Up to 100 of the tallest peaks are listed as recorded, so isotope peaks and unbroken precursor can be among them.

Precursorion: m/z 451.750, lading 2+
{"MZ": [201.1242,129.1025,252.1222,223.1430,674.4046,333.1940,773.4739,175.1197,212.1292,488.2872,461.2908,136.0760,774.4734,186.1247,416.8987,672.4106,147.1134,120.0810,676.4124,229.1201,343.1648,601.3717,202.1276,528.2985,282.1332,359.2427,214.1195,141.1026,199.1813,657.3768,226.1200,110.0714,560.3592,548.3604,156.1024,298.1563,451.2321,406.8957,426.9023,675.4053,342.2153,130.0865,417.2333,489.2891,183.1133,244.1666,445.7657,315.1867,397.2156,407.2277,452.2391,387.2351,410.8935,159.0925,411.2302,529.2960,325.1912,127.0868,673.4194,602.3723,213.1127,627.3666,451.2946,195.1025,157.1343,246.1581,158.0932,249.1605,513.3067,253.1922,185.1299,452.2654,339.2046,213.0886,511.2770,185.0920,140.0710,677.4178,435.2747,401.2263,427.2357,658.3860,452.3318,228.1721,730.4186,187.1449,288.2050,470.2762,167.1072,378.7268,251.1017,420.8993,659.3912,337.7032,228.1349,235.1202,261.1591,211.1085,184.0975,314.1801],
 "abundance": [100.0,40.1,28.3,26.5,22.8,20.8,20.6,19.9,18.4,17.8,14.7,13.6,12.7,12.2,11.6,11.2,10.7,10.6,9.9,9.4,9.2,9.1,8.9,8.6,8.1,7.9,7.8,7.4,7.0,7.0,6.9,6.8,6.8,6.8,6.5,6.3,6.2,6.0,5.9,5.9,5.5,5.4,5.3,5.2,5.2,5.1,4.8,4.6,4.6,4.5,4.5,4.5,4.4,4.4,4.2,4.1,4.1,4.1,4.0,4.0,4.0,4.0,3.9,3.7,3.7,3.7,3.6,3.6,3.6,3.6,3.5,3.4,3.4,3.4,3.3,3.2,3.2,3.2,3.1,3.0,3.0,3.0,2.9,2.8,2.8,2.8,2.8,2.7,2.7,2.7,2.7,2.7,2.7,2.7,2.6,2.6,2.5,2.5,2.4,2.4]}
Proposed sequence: ETALEIAR (high)
Modified residues: none | Molecular formula: C38H67N11O14 | Cleavages seen: 7 of 7 | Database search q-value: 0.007 | Residues the ladder does not order: none
Fragment matches: 158.0932 -> y1-NH3, 175.1197 -> y1, 213.0886 -> b2-H2O, 246.1581 -> y2, 342.2153 -> y3-NH3, 359.2427 -> y3, 387.2351 -> y7²⁺, 397.2156 -> b4-H2O, 470.2762 -> y4-H2O, 488.2872 -> y4, 489.2891 -> y4 iso1, 601.3717 -> y5, 602.3723 -> y5 iso1, 672.4106 -> y6, 673.4194 -> y6 iso1

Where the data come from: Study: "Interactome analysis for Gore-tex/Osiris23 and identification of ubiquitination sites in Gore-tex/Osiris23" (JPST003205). Sample: Drosophila melanogaster. Conditions of this sample: strain: Schneider 2 (S2) cells; material: cultured cells; medium: Sf-900II serum-free medium. Proteins were digested with trypsin.